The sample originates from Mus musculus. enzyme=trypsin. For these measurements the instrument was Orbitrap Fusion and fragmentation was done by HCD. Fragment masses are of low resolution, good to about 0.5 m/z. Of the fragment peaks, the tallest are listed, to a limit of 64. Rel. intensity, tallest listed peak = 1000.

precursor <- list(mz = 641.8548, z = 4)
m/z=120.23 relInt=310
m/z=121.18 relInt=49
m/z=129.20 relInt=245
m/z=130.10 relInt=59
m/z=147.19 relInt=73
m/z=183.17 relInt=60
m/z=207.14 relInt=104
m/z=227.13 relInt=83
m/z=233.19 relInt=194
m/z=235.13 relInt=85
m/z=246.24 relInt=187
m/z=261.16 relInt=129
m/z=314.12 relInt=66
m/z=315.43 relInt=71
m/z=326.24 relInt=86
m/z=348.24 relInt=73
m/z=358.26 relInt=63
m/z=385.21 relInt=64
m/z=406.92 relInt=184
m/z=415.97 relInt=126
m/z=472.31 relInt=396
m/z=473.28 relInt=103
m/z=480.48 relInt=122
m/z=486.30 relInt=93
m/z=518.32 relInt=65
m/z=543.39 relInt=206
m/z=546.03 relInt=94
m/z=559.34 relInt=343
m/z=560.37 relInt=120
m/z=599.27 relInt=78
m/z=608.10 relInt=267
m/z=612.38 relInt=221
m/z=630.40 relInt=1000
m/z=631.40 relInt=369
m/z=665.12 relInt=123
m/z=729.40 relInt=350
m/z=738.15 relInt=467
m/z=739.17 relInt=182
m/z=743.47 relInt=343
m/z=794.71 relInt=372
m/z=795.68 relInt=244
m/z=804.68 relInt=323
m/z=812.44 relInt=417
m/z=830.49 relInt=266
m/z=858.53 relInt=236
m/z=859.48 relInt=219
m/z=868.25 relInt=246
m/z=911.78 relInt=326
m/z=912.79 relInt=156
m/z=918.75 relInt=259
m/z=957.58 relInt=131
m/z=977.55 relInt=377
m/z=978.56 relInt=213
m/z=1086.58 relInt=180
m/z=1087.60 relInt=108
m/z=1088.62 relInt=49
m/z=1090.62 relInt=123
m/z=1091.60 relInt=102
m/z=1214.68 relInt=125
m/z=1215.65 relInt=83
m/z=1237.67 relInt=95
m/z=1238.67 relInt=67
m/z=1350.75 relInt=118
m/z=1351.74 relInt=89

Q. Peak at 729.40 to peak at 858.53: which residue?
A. The difference is 129.13, which corresponds to glutamate (E), residue mass 129.04.

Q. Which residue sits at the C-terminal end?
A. Lysine, K.

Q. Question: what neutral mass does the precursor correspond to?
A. Neutral mass: 2563.390 Da; formula: (m/z − 1.00728) × 4.

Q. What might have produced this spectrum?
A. RIASDSLSFLFIKEVEVASPEVK
Estimated confidence: almost certain, 99%

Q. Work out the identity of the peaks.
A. 147.19 (y1), 246.24 (y2), 472.31 (y4), 559.34 (y5), 729.40 (y7), 858.53 (y8), 957.58 (y9), 1086.58 (y10), 1214.68 (y11), 738.15 (y13^2), 794.71 (y14^2), 868.25 (y15^2), 911.78 (y16^2), 543.39 (b5), 743.47 (b7), 830.49 (b8), 415.97 (b8^2), 977.55 (b9), 1090.62 (b10), 546.03 (b10^2), 1237.67 (b11), 1350.75 (b12), 804.68 (b14^2), 918.75 (b16^2), 358.26 (y3-17), 812.44 (b8-18), 129.20 (a1), 608.10 (y11^2 or y16^3), 612.38 (b6-18 or y6-18), 630.40 (y6 or b6), 120.23 (immonium F), 473.28 (y4 isotope), 560.37 (y5 isotope), 978.56 (b9 isotope), 1087.60 (y10 isotope), 1091.60 (b10 isotope), 1215.65 (y11 isotope), 1238.67 (b11 isotope), 1351.74 (b12 isotope)